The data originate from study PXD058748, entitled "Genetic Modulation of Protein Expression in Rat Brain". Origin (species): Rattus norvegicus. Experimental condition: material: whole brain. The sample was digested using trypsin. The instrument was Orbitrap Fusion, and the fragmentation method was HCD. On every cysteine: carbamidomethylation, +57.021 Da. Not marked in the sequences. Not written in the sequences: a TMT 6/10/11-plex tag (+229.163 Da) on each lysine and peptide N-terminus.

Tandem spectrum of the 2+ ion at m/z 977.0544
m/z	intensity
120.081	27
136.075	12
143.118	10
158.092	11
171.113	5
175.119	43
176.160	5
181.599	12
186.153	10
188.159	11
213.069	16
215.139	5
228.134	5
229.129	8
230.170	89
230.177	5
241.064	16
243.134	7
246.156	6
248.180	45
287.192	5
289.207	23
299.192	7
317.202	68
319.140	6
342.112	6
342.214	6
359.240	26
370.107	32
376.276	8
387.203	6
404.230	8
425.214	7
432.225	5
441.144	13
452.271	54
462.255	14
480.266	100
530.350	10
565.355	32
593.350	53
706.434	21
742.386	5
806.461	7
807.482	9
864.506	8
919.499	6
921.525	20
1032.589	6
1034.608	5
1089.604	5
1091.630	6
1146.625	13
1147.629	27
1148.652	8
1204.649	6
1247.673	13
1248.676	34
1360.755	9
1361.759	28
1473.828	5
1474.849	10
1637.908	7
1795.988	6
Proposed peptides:
#1 SYIITGGLGGFGLELAR (very strong, 99%)
PTMs: only the fixed ones; Monoisotopic mass: 1952.0934 Da; Intensity explained: 67%; Organism: Rattus norvegicus; Observed mass: 1952.094 Da; Order not fixed by the main ion series: F11-E14
Explained peaks:
120.081	27	F immonium
136.075	12	Y immonium
143.118	10	internal GL-28
158.092	11	y1-17
171.113	5	internal GL
175.119	43	y1
176.160	5	unknown
181.599	12	unknown
186.153	10	unknown
188.159	11	unknown
213.069	16	unknown
215.139	5	internal IT
228.134	5	internal GGL
229.129	8	y2-17
230.170	89	cleaved tag
230.177	5	unknown
241.064	16	unknown
243.134	7	internal LE
246.156	6	y2
248.180	45	unknown
287.192	5	unknown
289.207	23	a1
299.192	7	unknown
317.202	68	b1
319.140	6	internal GGFG
342.112	6	unknown
342.214	6	y3-17
359.240	26	y3
370.107	32	unknown
376.276	8	unknown
387.203	6	unknown
404.230	8	unknown
425.214	7	unknown
432.225	5	unknown
441.144	13	unknown
452.271	54	a2
462.255	14	b2-18
480.266	100	b2
530.350	10	unknown
565.355	32	a3
593.350	53	b3
706.434	21	b4
742.386	5	unknown
806.461	7	unknown
807.482	9	b5
864.506	8	b6
919.499	6	y9
921.525	20	b7
1032.589	6	y10
1034.608	5	b8
1089.604	5	y11
1091.630	6	b9
1146.625	13	y12
1147.629	27	unknown
1148.652	8	b10
1204.649	6	unknown
1247.673	13	y13
1248.676	34	unknown
1360.755	9	y14
1361.759	28	unknown
1473.828	5	unknown
1474.849	10	unknown
1637.908	7	unknown
1795.988	6	unknown